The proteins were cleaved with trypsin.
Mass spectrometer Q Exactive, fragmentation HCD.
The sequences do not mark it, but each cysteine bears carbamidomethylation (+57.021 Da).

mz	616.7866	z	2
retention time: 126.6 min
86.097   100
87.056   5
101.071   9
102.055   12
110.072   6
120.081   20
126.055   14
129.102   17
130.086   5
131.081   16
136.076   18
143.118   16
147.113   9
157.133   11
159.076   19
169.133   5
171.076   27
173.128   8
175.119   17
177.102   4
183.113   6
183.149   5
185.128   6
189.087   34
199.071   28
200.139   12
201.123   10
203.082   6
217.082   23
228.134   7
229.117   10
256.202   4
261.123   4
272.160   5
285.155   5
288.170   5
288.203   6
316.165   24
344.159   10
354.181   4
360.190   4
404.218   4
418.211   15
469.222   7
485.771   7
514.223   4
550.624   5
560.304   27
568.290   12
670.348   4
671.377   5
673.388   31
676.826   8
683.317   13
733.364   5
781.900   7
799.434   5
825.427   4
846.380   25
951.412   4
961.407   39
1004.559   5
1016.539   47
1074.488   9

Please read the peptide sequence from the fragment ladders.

Since the precursor at m/z 616.7866 has charge 2+, its neutral mass is 1231.559 Da.

y ladder as read from the C-terminus, with water plus a proton (19.018) as the base:
y1 175.119: +156.101 = R
y3 469.222: +294.103 = maybe F + M(+15.99), or M + Y; order not shown
y4 568.290: +99.068 = V
y5 683.317: +115.027 = D
y6 846.380: +163.063 = Y
y7 961.407: +115.027 = D
y8 1074.488: +113.081 = L/I
From the last y ion to the whole peptide (MH+): 158.08 = maybe A + S, or G + T; order not shown

The b ions, taken from the N-terminus, build up from a proton (1.007):
b2 159.076: +158.069 = maybe A + S, or G + T; order not shown
b3 272.160: +113.084 = L/I

Result: <gap 158.069>LDYDV<gap 294.103>R, incomplete where a mass is shown. Each L may be isoleucine.

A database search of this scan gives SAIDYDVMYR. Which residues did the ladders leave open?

158.069 Da is SA, whose residues add up to 158.069.
294.103 Da is MY, whose residues add up to 294.104.
The whole peptide comes to 1231.554 Da, against 1231.559 measured.

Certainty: 0.99
Fragment assignments:
imm. L/I	86.097
a2	131.081
imm. Y	136.076
b2	159.076
y1	175.119
b3	272.160
y3	469.222
y4	568.290
y5	683.317
y6	846.380
y7	961.407
y8	1074.488